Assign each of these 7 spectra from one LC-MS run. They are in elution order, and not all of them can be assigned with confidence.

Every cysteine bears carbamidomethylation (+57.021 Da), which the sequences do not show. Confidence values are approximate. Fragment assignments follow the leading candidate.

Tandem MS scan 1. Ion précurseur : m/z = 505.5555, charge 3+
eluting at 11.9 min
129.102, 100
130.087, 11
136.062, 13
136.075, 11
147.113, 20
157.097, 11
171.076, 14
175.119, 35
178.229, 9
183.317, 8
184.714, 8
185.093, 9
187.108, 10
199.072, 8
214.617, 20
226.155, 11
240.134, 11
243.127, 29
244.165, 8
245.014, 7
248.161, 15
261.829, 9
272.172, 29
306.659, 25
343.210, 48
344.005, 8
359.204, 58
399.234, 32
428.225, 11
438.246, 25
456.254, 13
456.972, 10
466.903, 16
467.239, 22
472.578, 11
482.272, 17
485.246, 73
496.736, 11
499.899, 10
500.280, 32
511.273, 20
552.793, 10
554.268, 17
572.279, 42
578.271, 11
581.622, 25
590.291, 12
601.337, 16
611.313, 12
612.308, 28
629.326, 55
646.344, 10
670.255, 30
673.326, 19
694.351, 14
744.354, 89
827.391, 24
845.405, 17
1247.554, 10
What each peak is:
mz,ion
175.119,y1
359.204,y3
670.255,y6
399.234,b3
500.280,b4
629.326,b5
744.354,b6
845.405,b7
428.225,y4-H3PO4
214.617,y4-H3PO4^2
485.246,y5-H3PO4
243.127,y5-H3PO4^2
572.279,y6-H3PO4
673.326,y7-H3PO4
482.272,b4-H2O
611.313,b5-H2O
827.391,b7-H2O
578.271,b11-H3PO4^2
157.097,int. PS-CO
185.093,int. PS
Assignment: RLETEDTSGS(+79.97)PSR (confidence 0.99)
Source protein: Lamin-B2 (Lmnb2, P21619); Residues: 418-430; Observed mass: 1513.645 Da

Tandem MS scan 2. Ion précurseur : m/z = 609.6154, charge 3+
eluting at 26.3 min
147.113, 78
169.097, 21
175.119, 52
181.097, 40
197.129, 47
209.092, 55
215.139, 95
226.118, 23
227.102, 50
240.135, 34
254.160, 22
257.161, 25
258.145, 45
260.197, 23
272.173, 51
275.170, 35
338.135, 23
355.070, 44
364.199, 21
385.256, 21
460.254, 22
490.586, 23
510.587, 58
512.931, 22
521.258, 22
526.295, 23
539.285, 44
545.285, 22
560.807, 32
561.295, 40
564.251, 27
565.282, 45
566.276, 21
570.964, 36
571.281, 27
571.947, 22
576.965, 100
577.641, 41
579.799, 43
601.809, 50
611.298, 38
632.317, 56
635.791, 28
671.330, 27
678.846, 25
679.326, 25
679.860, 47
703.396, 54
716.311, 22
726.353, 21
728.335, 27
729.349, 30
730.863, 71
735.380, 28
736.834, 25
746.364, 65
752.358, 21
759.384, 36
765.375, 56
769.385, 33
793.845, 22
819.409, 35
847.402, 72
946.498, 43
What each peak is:
mz,ion
175.119,y1
272.173,y2
385.256,y3
545.285,y4
632.317,y5
746.364,y6
847.402,y7
564.251,y9^2
254.160,y2-H2O
576.965,precursor-H3PO4^3
Assignment: KLM(+15.99)HSSS(+79.97)LTNSCIPR (confidence 0.40); KLM(+15.99)HS(+79.97)SSLTNSCIPR (confidence 0.30); KLM(+15.99)HSS(+79.97)SLTNSCIPR (confidence 0.25)
Localization is not certain.
Source protein: 3',5'-cyclic-AMP phosphodiesterase 4D (Pde4d, Q01063); Residues: 308-322; Observed mass: 1825.824 Da

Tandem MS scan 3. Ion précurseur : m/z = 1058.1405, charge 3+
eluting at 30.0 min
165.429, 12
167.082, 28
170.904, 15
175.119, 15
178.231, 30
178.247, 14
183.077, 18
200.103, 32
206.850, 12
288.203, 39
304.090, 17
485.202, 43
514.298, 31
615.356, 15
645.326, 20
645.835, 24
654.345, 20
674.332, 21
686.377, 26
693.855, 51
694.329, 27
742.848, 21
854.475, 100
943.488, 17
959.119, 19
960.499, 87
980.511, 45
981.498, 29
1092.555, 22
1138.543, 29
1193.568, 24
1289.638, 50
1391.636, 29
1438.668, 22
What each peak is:
mz,ion
175.119,y1
288.203,y2
514.298,y4
615.356,y5
686.377,y6
854.475,y8
694.329,y13^2
742.848,y14^2
200.103,b2
980.511,y10-H3PO4
1289.638,y13-H3PO4
645.326,y13-H3PO4^2
693.855,y14-H3PO4^2
183.077,b2-NH3
485.202,int. PSDNA
Assignment: AQPSDNAPEKGNKS(+79.97)PSPPPDGS(+79.97)PAATPEIR (confidence 0.45); AQPSDNAPEKGNKSPS(+79.97)PPPDGS(+79.97)PAATPEIR (confidence 0.35); AQPS(+79.97)DNAPEKGNKSPSPPPDGS(+79.97)PAATPEIR (confidence 0.10)
Localization is not certain.
Source protein: Myc box-dependent-interacting protein 1 (Bin1, O08539); Residues: 283-312; Observed mass: 3171.400 Da

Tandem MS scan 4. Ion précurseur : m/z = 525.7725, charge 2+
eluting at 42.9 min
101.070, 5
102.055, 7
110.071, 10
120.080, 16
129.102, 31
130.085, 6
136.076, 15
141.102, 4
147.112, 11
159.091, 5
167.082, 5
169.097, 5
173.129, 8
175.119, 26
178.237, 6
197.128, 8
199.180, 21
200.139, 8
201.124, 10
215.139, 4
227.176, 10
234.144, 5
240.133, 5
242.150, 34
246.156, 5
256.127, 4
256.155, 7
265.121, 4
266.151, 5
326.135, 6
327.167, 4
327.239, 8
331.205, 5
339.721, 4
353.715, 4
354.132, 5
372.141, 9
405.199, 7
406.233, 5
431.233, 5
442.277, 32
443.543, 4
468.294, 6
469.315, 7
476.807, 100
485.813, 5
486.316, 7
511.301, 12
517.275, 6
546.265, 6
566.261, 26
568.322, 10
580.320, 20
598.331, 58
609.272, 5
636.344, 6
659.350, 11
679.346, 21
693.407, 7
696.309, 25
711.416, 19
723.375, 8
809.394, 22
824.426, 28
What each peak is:
mz,ion
175.119,y1
246.156,y2
442.277,y4
696.309,y6
809.394,y7
405.199,y7^2
242.150,b3
511.301,y5-H3PO4
256.155,y5-H3PO4^2
598.331,y6-H3PO4
711.416,y7-H3PO4
101.070,a2
Assignment: AGLLSS(+79.97)PVAR (confidence 0.99)
Source protein: Voltage-dependent T-type calcium channel subunit alpha (Cacna1g, Q5SUF7); Residues: 462-471; Observed mass: 1049.530 Da

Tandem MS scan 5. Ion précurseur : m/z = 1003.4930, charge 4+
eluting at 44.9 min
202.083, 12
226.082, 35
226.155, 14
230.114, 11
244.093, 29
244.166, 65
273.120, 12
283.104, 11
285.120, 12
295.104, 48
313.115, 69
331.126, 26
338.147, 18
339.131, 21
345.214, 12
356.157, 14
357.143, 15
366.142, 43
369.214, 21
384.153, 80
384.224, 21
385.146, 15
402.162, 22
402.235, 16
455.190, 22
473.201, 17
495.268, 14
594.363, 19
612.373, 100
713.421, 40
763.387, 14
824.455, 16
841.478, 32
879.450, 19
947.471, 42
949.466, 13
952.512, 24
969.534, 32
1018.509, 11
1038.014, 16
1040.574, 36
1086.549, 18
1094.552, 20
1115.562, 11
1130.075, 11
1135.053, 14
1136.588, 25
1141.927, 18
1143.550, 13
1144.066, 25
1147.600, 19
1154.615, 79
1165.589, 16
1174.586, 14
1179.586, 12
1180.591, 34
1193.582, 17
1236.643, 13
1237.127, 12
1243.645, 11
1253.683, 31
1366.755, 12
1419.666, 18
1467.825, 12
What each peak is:
mz,ion
244.166,y2
345.214,y3
402.235,y4
612.373,y6
713.421,y7
841.478,y8
969.534,y9
1040.574,y10
1154.615,y11
1253.683,y12
1467.825,y14
244.093,b2
331.126,b3
402.162,b4
473.201,b5
226.155,y2-H2O
384.224,y4-H2O
594.363,y6-H2O
824.455,y8-NH3
952.512,y9-NH3
226.082,b2-H2O
313.115,b3-H2O
384.153,b4-H2O
455.190,b5-H2O
1419.666,b15-H3PO4
202.083,int. NS
230.114,int. QT
273.120,int. NSA
369.214,int. TPLG
Assignment: ENSAAPS(+79.97)PGRPQSASPAKEEQKSETLVNAQQTPLGTPK (confidence 0.55); ENSAAPSPGRPQSAS(+79.97)PAKEEQKSETLVNAQQTPLGTPK (confidence 0.25); ENSAAPSPGRPQS(+79.97)ASPAKEEQKSETLVNAQQTPLGTPK (confidence 0.15)
Localization is not certain.
Source protein: Paralemmin-1 (Palm, Q9Z0P4); Residues: 110-147; Observed mass: 4009.943 Da

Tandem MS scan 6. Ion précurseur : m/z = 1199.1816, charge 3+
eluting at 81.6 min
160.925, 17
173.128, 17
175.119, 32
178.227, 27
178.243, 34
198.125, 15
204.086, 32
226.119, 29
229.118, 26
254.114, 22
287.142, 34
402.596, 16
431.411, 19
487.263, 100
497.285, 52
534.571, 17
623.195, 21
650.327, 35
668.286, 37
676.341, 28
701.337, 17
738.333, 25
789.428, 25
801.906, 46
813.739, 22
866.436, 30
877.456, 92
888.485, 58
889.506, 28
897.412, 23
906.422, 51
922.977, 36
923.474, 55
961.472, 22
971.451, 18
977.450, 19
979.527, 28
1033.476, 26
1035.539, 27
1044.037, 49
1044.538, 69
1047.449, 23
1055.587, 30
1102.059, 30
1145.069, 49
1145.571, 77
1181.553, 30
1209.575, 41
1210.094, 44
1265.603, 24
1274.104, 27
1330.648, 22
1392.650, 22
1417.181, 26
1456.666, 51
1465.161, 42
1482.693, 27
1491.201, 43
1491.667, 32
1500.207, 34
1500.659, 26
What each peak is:
mz,ion
175.119,y1
676.341,y8
789.428,y9
888.485,y10
801.906,y16^2
866.436,y17^2
922.977,y18^2
979.527,y19^2
1044.037,y20^2
1145.069,y22^2
1209.575,y23^2
1274.104,y24^2
287.142,b2
1035.539,y20-NH3^2
1265.603,y24-NH3^2
1456.666,y27-H2O^2
923.474,y18^2 13C
1044.538,y20^2 13C
1145.571,y22^2 13C
Assignment: (+42.01)-MLDPS(+79.97)S(+79.97)SEEESDEILEEERGKDVLGSAASGAR (confidence 0.35); (+42.01)-MLDPS(+79.97)SS(+79.97)EEESDEILEEERGKDVLGSAASGAR (confidence 0.30); (+42.01)-MLDPSS(+79.97)S(+79.97)EEESDEILEEERGKDVLGSAASGAR (confidence 0.20)
Localization is not certain.
Source protein: Calcium-dependent secretion activator 1 (Cadps, Q80TJ1); Residues: 1-32; Observed mass: 3594.523 Da

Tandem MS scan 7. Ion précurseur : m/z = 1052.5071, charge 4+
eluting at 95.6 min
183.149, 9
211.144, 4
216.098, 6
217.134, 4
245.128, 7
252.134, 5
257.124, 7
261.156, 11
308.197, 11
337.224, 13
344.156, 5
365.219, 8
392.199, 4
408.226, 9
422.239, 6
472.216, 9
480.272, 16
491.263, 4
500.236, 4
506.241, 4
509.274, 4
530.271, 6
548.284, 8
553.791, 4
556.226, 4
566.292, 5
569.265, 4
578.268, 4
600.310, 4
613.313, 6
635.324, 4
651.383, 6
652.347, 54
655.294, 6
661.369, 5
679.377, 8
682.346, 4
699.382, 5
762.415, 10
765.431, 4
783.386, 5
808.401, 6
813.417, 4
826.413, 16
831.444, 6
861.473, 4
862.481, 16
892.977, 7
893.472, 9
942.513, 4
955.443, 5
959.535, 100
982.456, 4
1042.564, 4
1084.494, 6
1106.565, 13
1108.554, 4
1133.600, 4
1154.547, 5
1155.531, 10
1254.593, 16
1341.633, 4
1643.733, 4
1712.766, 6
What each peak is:
mz,ion
261.156,y2
408.226,y3
652.347,y5
765.431,y6
862.481,y7
959.535,y8
480.272,y8^2
1106.565,y9
553.791,y9^2
892.977,y17^2
216.098,b2
344.156,b3
472.216,b4
600.310,b5
826.413,b7
955.443,b8
1084.494,b9
1155.531,b10
578.268,b10^2
1254.593,b11
1341.633,b12
635.324,y5-NH3
942.513,y8-NH3
808.401,b7-H2O
569.265,b10-H2O^2
1712.766,b16-H3PO4
183.149,int. IP-CO
211.144,int. IP
217.134,int. PF-CO
245.128,int. PF
252.134,int. PGP
257.124,int. QQ
308.197,int. PPL
365.219,int. IPGP
392.199,int. PFF
422.239,int. PGPLG
500.236,int. PTATE
506.241,int. PFFN
509.274,int. PGPLGS
556.226,int. PEEEA
655.294,int. PEEEAV
893.472,y17^2 13C
Assignment: SQQQKPEEEAVSSSQS(+79.97)PTATEIPGPLGSGLM(+15.99)PPLPFFNK (confidence 0.60); SQQQKPEEEAVSSS(+79.97)QSPTATEIPGPLGSGLM(+15.99)PPLPFFNK (confidence 0.10); SQQQKPEEEAVSS(+79.97)SQSPTATEIPGPLGSGLM(+15.99)PPLPFFNK (confidence 0.10); SQQQKPEEEAVSSSQSPTAT(+79.97)EIPGPLGSGLM(+15.99)PPLPFFNK (confidence 0.05)
Localization is not certain.
Source protein: Reticulon-1 (Rtn1, Q8K0T0); Residues: 552-590; Observed mass: 4205.999 Da

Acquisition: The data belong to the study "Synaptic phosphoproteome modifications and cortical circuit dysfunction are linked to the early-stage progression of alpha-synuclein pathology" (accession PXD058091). In terms of species, the sample is from Mus musculus. Sample conditions: strain: C57; material: sensorimotor cortex homogenate; treatment: monomeric alpha-synuclein (control); time: 3 months post-injection; extract: phosphopeptide enrichment (PolyMAC). The digest was prepared with trypsin. Fragmentation was carried out by HCD, with Orbitrap Fusion Lumos as the instrument.